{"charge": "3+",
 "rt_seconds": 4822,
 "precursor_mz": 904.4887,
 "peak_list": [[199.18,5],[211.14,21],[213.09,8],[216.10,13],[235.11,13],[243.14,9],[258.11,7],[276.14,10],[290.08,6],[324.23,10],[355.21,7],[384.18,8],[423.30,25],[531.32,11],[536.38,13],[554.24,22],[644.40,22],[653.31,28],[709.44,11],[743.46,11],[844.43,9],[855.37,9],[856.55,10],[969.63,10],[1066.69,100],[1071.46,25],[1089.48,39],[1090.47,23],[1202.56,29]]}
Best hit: AVMDHVSDSFLETNVPLLVLIEAAK
Reliability: 90%
Formula: C122H199N29O38S | Error: +7.0 ppm | Matched intensity: 82% | Bonds covered: 11 of 24 | Organism: Mus musculus | Order not shown by the fragments: A1-H5, S7-D8, S9-F10, E12-V15, I21-K25
Peak assignments: 211.14 internal PL, 216.10 internal TN, 235.11 internal SF, 243.14 internal LE, 324.23 internal PLL, 423.30 internal VPLL, 531.32 y5, 536.38 internal PLLVL, 554.24 b5, 644.40 y6, 653.31 b6, 743.46 y7, 855.37 b8, 856.55 y8, 969.63 y9, 1066.69 y10, 1071.46 b10-H2O, 1089.48 b10, 1202.56 b11

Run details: This one is from Mus musculus. Digestion: trypsin. Acquisition instrument: Q Exactive.